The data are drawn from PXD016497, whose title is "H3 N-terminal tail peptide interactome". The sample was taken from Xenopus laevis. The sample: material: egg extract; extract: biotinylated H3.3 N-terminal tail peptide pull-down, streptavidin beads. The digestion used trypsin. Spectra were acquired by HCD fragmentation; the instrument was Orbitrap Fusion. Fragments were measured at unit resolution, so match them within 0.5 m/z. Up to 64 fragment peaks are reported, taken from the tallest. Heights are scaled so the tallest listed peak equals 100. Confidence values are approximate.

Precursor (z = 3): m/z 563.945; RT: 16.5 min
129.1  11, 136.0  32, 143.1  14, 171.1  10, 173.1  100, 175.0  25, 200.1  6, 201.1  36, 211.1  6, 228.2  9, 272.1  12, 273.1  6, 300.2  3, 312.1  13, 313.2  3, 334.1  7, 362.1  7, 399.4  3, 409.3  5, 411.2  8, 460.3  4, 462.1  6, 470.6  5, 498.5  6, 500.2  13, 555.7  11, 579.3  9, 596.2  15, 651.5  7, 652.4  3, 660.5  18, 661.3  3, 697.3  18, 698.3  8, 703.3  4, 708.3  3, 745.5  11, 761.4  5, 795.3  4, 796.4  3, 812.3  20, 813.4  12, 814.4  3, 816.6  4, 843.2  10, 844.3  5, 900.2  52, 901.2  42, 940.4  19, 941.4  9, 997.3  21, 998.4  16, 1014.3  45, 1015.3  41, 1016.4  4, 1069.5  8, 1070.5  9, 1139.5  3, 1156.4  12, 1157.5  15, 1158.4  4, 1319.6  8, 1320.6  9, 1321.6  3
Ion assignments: 136.0 imm Y | 173.1 a(2) | 175.0 y(1) | 201.1 b(2) | 272.1 b(3) | 312.1 y(2) | 411.2 y(3) | 470.6 y(8)++ | 596.2 y(5) | 660.5 y(11)++ | 697.3 y(6) | 698.3 y(6) isotope | 745.5 y(13)++ | 812.3 y(7) | 813.4 y(7) isotope | 940.4 y(8) | 941.4 y(8) isotope | 1069.5 y(9) | 1139.5 y(10)-NH3 | 1156.4 y(10) | 1319.6 y(11)
Interpretation: TVAVYSEQDTGQVHR
Confidence: 0.99
Mods: none; Formula: C71H112N22O26; Calculated monoisotopic mass: 1688.8118 Da; Bond coverage: 12 of 14; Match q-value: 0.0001; Protein: Pyruvate carboxylase (pc.L, A0A974D4L2); Position in protein: 63-77; Species: Xenopus laevis; Observed mass: 1688.813 Da